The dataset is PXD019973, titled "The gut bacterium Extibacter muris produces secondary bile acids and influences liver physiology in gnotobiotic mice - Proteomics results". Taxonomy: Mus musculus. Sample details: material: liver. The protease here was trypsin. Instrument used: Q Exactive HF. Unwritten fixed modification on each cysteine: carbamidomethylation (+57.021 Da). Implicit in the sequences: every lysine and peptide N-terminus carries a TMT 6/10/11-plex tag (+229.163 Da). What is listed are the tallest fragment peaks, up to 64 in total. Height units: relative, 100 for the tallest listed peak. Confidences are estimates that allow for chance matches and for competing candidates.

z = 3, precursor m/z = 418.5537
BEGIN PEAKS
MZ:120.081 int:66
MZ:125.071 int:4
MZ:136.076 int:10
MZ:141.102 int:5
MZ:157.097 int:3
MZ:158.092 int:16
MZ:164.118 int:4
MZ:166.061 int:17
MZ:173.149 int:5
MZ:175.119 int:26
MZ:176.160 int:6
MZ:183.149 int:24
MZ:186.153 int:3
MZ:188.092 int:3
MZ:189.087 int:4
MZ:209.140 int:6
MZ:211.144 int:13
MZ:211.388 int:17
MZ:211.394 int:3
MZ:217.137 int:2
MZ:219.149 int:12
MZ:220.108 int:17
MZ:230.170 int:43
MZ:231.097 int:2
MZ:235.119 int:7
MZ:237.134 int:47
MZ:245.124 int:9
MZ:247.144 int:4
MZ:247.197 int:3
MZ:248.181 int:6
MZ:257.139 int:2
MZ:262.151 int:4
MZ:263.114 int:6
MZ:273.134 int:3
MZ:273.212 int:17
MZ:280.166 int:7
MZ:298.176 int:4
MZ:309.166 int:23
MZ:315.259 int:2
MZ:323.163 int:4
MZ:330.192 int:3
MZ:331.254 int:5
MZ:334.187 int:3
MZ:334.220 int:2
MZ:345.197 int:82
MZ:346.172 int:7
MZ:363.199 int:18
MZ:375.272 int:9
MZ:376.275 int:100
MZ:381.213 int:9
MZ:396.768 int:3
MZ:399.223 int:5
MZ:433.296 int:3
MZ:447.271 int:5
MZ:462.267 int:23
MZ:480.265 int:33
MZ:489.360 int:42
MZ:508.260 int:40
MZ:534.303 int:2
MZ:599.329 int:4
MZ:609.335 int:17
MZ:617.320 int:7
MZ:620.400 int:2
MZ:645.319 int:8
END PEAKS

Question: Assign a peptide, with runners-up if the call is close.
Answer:
- DYHFVTSR (0.99)

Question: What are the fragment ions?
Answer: 175.119: y_1, 262.151: y_2, 363.199: y_3, 462.267: y_4, 609.335: y_5, 345.197: b_1, 508.260: b_2, 645.319: b_3, 323.163: b_3^2, 158.092: y_1-17, 245.124: y_2-17, 346.172: y_3-17, 480.265: a_2, 617.320: a_3, 189.087: internal TS, 219.149: internal FV-28, 247.144: internal FV, 120.081: F immonium, 136.076: Y immonium, 230.170: intact tag

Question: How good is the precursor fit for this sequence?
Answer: The computed m/z is 418.5541; the error is therefore -0.8 ppm.